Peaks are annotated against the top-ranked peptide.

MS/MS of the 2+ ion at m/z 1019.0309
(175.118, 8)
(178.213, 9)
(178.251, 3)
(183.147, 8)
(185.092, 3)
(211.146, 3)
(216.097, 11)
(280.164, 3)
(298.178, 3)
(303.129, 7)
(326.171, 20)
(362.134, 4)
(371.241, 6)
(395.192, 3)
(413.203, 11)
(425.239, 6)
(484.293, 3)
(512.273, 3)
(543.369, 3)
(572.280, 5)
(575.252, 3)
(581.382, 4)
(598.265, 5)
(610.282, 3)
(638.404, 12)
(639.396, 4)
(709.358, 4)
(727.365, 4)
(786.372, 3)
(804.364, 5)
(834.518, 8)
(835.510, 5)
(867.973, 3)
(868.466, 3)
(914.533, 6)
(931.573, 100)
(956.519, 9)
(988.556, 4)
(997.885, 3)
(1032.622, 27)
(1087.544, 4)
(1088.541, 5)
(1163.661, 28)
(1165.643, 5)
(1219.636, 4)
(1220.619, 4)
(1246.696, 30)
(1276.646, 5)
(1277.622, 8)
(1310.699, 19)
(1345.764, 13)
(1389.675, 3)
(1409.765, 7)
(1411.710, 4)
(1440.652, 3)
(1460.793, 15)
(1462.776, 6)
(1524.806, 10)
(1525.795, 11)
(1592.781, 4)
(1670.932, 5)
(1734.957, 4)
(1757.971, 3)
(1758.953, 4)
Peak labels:
mz,ion
175.118,y1+ +R
371.241,y3+ +PV
581.382,y5+ +PL
638.404,y6+ +G
834.518,y8+ +PV
931.573,y9+ +P
1032.622,y10+ +T
1163.661,y11+ +M
1310.699,y12+ +M[Oxidation]
1409.765,y13+ +V
1524.806,y14+ +D
1734.957,y16+ +PI
867.973,y16++
216.097,b2+ +SQ
303.129,b3+ +S
727.365,b7+
914.533,y9-NH3+
1246.696,y12-CH4SO+
1345.764,y13-CH4SO+
1460.793,y14-CH4SO+
1670.932,y16-CH4SO+
1757.971,y17-CH4SO+
610.282,b6-H2O+
709.358,b7-H2O+
185.092,internal SP
211.146,internal PI
280.164,internal SPI-H2O
298.178,internal SPI
326.171,internal PID
413.203,internal SPID
425.239,internal PIDV
572.280,internal PIDVM[Oxidation]
Best hit: SQSPIDVM[Oxidation]MTPPVGPLPVR [0.98]
Calculated mass: 2036.0435 Da
Precursor mass error: +1.9 ppm
Explained intensity: 73%
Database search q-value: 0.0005
From protein: Carbonic anhydrase (A0A075WUA8)
Protein positions: 68-86

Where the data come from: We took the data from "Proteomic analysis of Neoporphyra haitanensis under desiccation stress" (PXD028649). The sample under study is from Pyropia haitanensis. Sample conditions: material: thalli; treatment: desiccation to 5% relative water content. The protease here was trypsin. Spectra were acquired by HCD fragmentation; the instrument was Orbitrap Fusion Lumos.